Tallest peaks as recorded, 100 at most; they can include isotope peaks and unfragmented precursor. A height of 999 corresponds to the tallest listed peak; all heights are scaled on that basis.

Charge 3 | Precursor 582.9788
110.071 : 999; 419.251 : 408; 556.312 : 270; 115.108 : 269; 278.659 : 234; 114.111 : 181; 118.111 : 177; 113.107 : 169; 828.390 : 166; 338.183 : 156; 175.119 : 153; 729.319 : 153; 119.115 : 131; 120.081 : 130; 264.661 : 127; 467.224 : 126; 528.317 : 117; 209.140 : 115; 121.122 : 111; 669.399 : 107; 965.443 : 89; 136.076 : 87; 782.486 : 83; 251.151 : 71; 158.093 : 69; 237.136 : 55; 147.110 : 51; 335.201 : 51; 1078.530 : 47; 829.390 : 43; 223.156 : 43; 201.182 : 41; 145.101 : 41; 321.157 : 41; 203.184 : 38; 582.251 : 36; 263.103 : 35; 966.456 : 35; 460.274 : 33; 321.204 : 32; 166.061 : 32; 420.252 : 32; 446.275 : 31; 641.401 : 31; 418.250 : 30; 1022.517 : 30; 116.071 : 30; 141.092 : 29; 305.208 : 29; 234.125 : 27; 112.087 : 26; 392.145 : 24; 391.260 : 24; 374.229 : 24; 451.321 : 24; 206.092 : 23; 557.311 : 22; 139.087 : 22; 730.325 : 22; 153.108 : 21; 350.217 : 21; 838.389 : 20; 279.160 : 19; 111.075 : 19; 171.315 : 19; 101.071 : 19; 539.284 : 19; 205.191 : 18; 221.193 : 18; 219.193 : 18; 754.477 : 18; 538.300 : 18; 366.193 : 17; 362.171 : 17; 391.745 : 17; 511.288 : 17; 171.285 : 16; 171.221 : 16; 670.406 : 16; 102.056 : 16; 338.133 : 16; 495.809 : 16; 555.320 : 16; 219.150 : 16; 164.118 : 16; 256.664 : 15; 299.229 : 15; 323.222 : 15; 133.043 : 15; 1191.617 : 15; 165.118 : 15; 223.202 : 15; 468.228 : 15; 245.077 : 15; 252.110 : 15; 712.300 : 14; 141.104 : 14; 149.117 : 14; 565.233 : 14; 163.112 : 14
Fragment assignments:
175.119,y1 +R
338.183,y2 +Y
467.224,y3 +E
729.319,y5 +FD
828.390,y6 +V
965.443,y7 +H
1078.530,y8 +L
1191.617,y9 +L
419.251,b1 +[iTRAQ8plex]-N
556.312,b2 +H
278.659,b2(2+)
669.399,b3 +L
335.201,b3(2+)
782.486,b4 +L
391.745,b4(2+)
460.274,b5(2+) +H
158.093,y1-17
321.157,y2-17
565.233,y4-17
712.300,y5-17
538.300,b2-18
539.284,b2-17
391.260,a1
528.317,a2
641.401,a3
209.140,int HV-28
223.156,int HL-28
237.136,int HV
245.077,int DE
251.151,int HL
263.103,int FD
350.217,int LHV
362.171,int VFD
392.145,int FDE
102.056,immonium E
110.071,immonium H
112.087,immonium R-17
136.076,immonium Y
113.107,reporter ion
114.111,reporter ion
115.108,reporter ion
118.111,reporter ion
119.115,reporter ion
121.122,reporter ion
111.075,immonium H isotope
279.160,b2(2+) isotope
420.252,b1 isotope
468.228,y3 isotope
557.311,b2 isotope
670.406,b3 isotope
730.325,y5 isotope
829.390,y6 isotope
Peptide: [iTRAQ8plex]-NHLLHVFDEYR
Confidence: secure
Runners-up: none
Formula: C73[13C]7H119N22[15N]O21 | Monoisotopic mass: 1745.9156 Da | Error: -0.6 ppm | Explained intensity: 80% | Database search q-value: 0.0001

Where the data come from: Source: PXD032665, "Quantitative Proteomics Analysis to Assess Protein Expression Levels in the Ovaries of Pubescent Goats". Taxon: Capra hircus. Recorded for this sample: strain: Anhui white goat; material: ovary; itraq mix: prepubertal and pubertal ovaries. Digestion was done with trypsin. The instrument in this experiment was Q Exactive HF.